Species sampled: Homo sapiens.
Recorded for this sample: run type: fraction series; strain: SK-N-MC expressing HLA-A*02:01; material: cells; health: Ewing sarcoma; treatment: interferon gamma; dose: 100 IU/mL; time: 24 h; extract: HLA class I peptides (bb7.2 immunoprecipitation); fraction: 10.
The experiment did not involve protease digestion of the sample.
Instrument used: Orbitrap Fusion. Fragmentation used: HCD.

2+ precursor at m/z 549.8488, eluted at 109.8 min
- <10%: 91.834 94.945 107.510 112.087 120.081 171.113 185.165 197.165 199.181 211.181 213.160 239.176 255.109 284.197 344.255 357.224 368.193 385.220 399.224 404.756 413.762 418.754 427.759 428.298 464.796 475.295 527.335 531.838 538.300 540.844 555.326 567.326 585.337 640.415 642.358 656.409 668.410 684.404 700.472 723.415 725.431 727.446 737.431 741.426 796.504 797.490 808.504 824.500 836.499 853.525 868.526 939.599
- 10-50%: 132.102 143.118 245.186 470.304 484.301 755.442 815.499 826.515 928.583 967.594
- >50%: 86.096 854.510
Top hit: GLLDRLSVLL
P(correct): 0.99
Mods: none | Calculated mass: 1097.6808 Da | Explained intensity: 88% | Bond coverage: 8 of 9 | From protein: ADP-ribosylation factor-like protein 6 (ARL6, Q9H0F7)
Labelled peaks: 86.096 [imm. L/I], 112.087 [imm. R-NH3], 132.102 [y1+], 143.118 [a2+], 171.113 [b2+], 185.165 [int. VL-CO], 213.160 [int. VL], 245.186 [y2+], 284.197 [b3+], 344.255 [y3+], 357.224 [int. RLS], 385.220 [int. LDR], 399.224 [b4+], 418.754 [b8-H2O++], 427.759 [b8++], 464.796 [y8++], 475.295 [b9-H2O++], 484.301 [b9++], 538.300 [b5-NH3+], 540.844 [precursor-H2O++], 555.326 [b5+], 640.415 [a6+], 668.410 [b6+], 700.472 [y6+], 727.446 [a7+], 737.431 [b7-H2O+], 755.442 [b7+], 797.490 [y7-H2O+], 815.499 [y7+], 826.515 [a8+], 836.499 [b8-H2O+], 854.510 [b8+], 928.583 [y8+], 939.599 [a9+], 967.594 [b9+]